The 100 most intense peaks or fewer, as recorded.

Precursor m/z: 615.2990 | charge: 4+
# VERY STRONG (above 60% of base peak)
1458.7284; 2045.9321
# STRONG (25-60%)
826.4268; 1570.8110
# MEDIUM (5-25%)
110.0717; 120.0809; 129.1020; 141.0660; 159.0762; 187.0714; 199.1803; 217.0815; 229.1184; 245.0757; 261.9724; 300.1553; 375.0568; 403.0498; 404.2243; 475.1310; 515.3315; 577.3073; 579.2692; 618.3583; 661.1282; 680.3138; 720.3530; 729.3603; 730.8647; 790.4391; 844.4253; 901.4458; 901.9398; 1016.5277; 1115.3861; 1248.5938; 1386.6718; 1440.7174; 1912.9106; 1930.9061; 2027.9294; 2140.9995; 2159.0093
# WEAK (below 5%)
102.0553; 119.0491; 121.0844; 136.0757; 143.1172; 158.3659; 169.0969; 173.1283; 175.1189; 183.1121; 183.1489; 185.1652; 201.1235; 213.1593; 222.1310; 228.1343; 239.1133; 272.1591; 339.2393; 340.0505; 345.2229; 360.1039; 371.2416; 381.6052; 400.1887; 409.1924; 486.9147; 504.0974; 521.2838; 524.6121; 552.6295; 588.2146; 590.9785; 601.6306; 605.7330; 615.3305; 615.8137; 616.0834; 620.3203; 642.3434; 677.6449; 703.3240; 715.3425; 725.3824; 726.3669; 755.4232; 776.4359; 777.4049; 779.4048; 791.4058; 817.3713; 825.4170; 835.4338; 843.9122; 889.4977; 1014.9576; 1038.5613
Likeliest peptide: GEIIDEDDLPIKMTAHTPC[Carbamidomethyl]FR (0.99)
PTMs: carbamidomethylation on C19
Chemical formula: C106H168N28O35S2
Calculated mass: 2457.1668 Da
Error: +0.0 ppm
Neutral mass: 2457.167 Da
Stretches of unproven order: G1-E2, P10-I11, K12-A15, P18-F20
Fragment ions: 175.1189 y1 +R | 579.2692 y4 +PC[Carbamidomethyl]F | 680.3138 y5 +T | 817.3713 y6 +H | 409.1924 y6++ | 1248.5938 y10 | 1458.7284 y12 +PI | 486.9147 y12+++ | 524.6121 y13+++ +L | 843.9122 y14++ +D | 901.4458 y15++ +D | 1930.9061 y16 +E | 2045.9321 y17 +D | 2159.0093 y18 +I | 720.3530 y18+++ | 187.0714 b2 +GE | 300.1553 b3 +I | 400.1887 y6-H2O++ | 1440.7174 y12-H2O | 777.4049 y13-H2O++ | 1912.9106 y16-H2O | 2027.9294 y17-H2O | 1014.9576 y17-NH3++ | 2140.9995 y18-H2O | 726.3669 b13-H2O++ | 159.0762 a2 | 272.1591 a3 | 201.1235 internal-ID-CO | 217.0815 internal-DE-CO | 229.1184 internal-ID | 239.1133 internal-HT | 245.0757 internal-DE | 339.2393 internal-PIK | 360.1039 internal-DED | 475.1310 internal-DEDD | 102.0553 immonium E | 110.0717 immonium H | 120.0809 immonium F | 121.0844 immonium F isotope | 901.9398 y15++ isotope

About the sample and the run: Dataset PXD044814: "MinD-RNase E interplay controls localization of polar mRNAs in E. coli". The sample material stems from Escherichia coli. The sample: strain: chi1488 (minicell-producing); material: minicells (cell poles); extract: anti-GFP pull-down of MS2-GFP-bound RNA, on-bead tryptic digest. Protease: trypsin. Recorded on Q Exactive Plus. Fragment peaks have been charge-reduced to 1+ wherever their charge could be determined.